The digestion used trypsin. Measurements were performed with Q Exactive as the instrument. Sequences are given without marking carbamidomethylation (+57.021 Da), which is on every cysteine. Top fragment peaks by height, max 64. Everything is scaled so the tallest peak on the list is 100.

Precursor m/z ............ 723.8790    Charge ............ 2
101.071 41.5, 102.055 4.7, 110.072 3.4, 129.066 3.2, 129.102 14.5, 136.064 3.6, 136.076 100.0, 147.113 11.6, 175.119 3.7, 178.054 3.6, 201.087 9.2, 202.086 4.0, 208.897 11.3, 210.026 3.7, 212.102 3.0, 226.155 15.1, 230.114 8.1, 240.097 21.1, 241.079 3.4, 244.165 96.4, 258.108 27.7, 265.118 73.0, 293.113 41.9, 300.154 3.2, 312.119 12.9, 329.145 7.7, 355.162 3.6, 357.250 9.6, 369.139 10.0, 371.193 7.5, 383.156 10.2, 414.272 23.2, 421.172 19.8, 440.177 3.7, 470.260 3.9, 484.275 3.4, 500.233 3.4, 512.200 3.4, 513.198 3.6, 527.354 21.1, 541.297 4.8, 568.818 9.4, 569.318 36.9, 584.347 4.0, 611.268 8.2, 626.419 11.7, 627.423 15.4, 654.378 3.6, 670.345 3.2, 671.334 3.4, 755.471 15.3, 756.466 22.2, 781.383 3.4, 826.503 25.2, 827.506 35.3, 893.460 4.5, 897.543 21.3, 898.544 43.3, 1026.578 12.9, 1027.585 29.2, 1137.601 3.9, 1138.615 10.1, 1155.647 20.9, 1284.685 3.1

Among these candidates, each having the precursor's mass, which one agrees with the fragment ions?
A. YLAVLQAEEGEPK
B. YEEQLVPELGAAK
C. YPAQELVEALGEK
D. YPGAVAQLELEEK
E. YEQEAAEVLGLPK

E
Matched b and y ions by option: 2 for A, 3 for B, 1 for C, 1 for D and 12 for E.

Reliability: 0.99
Fragment annotation: 147.113 is y1+, 244.165 is y2+, 357.250 is y3+, 414.272 is y4+, 527.354 is y5+, 626.419 is y6+, 755.471 is y7+, 826.503 is y8+, 897.543 is y9+, 1026.578 is y10+, 293.113 is b2+, 421.172 is b3+, 129.102 is y1-H2O+, 226.155 is y2-H2O+, 1137.601 is y11-NH3+, 568.818 is y11-H2O++, 569.318 is y11-NH3++, 265.118 is a2+, 201.087 is int EA, 230.114 is int EQ-CO, 240.097 is int EQ-H2O, 258.108 is int EQ, 300.154 is int AEV, 329.145 is int QEA, 371.193 is int AAEV, 101.071 is imm. Q, 102.055 is imm. E, 136.076 is imm. Y